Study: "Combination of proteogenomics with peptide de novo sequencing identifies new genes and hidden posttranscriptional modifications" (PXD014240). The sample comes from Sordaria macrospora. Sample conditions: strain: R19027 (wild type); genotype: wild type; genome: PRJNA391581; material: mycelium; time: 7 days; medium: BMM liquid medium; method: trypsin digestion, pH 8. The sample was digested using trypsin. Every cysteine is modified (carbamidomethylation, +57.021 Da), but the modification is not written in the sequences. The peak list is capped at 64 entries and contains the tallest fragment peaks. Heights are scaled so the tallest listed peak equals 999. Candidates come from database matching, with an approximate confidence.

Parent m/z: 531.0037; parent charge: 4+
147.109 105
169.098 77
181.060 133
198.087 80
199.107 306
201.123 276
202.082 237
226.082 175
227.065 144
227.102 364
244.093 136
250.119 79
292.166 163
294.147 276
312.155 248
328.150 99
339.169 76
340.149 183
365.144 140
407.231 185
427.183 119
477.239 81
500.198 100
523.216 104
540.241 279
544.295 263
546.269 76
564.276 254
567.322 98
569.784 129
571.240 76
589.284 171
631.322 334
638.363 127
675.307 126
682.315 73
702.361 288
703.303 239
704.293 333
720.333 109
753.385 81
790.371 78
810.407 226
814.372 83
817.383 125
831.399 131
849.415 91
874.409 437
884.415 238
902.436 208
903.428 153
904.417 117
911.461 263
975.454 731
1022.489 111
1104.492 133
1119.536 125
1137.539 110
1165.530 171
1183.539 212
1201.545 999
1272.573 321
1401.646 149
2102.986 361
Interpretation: QDISNYKAPETGDASHLM[Oxidation]K 0.99
Formula: C89H141N25O33S
Monoisotopic mass: 2119.9844 Da
Share of listed intensity explained: 74%
Cleavages seen: 12 of 18
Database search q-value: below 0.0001
Source protein: Alcohol dehydrogenase-like N-terminal domain-containing protein (SMACR_05859, A0A8S8ZFX1)
Location: 23-41
Neutral mass: 2119.986 Da
Peak labels:
169.098: int AP
199.107: int PE-28
201.123: int IS
202.082: int SN
226.082: b2-18
227.065: b2-17
227.102: int PE
244.093: b2
292.166: int YK
294.147: y2
328.150: int PET
339.169: b3-18
340.149: b3-17
365.144: int SNY
407.231: y3
427.183: b4-17
500.198: int PETGD
540.241: b5-18
544.295: y4
567.322: y5-64
631.322: y5
638.363: y6-64
702.361: y6
703.303: b6-18
704.293: b6-17
753.385: y7-64
810.407: y8-64
817.383: y7
831.399: b7-18
849.415: b7
874.409: y8
902.436: b8-18
903.428: b8-17
911.461: y9-64
975.454: y9
1104.492: y10
1183.539: y11-18
1201.545: y11
1272.573: y12
1401.646: b13-18